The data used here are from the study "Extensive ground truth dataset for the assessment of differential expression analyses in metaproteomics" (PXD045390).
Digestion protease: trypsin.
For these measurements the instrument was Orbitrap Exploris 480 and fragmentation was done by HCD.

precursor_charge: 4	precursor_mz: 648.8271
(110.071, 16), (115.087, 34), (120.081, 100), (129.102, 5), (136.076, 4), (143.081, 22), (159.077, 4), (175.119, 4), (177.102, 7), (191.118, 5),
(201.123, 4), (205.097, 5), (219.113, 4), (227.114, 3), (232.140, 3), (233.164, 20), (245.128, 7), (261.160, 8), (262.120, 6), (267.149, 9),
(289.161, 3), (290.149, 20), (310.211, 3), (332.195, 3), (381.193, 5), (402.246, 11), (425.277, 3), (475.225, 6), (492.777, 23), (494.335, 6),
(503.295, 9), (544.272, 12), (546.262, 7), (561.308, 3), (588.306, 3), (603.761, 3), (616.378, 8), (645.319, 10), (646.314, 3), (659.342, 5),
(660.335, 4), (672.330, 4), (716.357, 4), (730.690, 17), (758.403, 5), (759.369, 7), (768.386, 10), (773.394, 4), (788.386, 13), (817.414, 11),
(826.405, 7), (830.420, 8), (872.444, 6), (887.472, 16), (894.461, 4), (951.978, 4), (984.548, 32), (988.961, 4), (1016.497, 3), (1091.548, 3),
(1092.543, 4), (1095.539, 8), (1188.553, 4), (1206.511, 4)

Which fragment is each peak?
175.119 y1 +R, 232.140 y2 +G, 402.246 y4 +GL, 503.295 y5 +T, 616.378 y6 +L, 984.548 y10, 492.777 y10 2+, 773.394 y14 2+, 830.420 y15 2+ +N, 894.461 y16 2+ +K, 951.978 y17 2+ +D, 1016.497 y18 2+ +E, 1095.539 y20 2+ +SA, 730.690 y20 3+, 768.386 y21 3+ +L, 817.414 y22 3+ +F, 143.081 b2 +AA, 290.149 b3 +F, 561.308 b6 +LSA, 988.961 b18 2+, 672.330 b7-H2O, 115.087 a2, 159.077 int. SA, 191.118 int. AF-CO, 201.123 int. LS, 219.113 int. AF, 233.164 int. FL-CO, 261.160 int. FL, 332.195 int. AFL, 110.071 immonium H, 120.081 immonium F, 136.076 immonium Y

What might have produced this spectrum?
- AAFLSAEDKNFYNHPGVDLTGLGR - confident
Further peaks fit a co-eluting peptide: GFGFVELAGENR (2+), giving 205.097 b2, 262.120 b3, 289.161 y2, 475.225 y4, 546.262 y5, 788.386 y7, 1091.548 y10